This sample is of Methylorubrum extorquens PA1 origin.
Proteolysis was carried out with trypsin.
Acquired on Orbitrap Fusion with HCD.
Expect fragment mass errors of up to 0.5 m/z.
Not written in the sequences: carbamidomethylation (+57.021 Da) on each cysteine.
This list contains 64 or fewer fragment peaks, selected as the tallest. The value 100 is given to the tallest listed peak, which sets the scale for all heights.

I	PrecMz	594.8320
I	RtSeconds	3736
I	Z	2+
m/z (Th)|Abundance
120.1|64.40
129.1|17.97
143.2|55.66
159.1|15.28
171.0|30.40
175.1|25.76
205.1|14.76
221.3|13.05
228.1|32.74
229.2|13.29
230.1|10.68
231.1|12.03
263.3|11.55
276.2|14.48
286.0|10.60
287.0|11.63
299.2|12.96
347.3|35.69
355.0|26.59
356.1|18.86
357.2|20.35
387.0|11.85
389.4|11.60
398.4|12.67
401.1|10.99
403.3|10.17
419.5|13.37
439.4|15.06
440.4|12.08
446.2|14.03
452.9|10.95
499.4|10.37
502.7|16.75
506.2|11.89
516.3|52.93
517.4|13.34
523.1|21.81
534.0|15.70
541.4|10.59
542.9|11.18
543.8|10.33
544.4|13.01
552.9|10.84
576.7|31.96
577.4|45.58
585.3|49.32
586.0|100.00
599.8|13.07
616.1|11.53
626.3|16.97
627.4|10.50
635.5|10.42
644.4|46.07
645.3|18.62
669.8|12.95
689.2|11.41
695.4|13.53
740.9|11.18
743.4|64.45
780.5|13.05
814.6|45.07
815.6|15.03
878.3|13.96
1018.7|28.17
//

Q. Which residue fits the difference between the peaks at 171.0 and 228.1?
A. Subtraction gives 57.1, which matches the residue mass of glycine (G) (57.0).

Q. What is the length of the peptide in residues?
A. The peptide is 11 residues long.

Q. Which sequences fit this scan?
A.
  VAGFAVQPMLR (99%)

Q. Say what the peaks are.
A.
175.1,y1
516.3,y4
644.4,y5
743.4,y6
814.6,y7
1018.7,y9
171.0,b2
228.1,b3
446.2,b5
357.2,b4-18
143.2,a2
586.0,precursor-18^2+
120.1,imm. F
517.4,y4 isotope
645.3,y5 isotope
815.6,y7 isotope

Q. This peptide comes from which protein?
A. Bifunctional acetate--CoA ligase family protein/GNAT family N-acetyltransferase (KEC54_27215, A0AAX3WEL0), residues 578 to 588; the same sequence is also encoded elsewhere (other genes: 1).

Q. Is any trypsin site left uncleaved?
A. No site was missed.

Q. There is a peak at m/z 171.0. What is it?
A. It is b2 at m/z 171.0: the first 2 residues (VA), charge 1+.

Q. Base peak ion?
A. m/z 586.0 represents precursor-18^2+, namely the whole peptide after loss of water.